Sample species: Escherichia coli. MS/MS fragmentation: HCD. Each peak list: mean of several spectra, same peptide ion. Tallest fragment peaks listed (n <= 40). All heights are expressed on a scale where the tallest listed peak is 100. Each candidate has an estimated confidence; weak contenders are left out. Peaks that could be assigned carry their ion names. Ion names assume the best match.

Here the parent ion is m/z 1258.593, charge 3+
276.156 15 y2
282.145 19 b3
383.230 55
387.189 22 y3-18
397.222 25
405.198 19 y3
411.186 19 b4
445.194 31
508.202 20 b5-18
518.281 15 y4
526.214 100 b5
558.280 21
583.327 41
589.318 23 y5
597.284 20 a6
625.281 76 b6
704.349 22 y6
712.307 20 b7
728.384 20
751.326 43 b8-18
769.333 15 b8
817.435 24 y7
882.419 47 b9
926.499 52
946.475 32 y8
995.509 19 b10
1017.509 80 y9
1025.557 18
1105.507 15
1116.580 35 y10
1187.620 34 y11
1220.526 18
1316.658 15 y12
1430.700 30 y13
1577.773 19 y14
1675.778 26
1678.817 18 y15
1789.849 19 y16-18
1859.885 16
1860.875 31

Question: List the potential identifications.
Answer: {"Q[Gln->pyro-Glu]GLEDVSGLLELAVEADDEETFNEAVAELDALEEK": "firm"}

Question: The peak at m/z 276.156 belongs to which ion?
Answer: m/z 276.156 is y2: the last 2 residues (EK), charge 1+.

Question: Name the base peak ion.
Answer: For m/z 526.214, the assignment is b5: the first 5 residues (QGLED), charge 1+.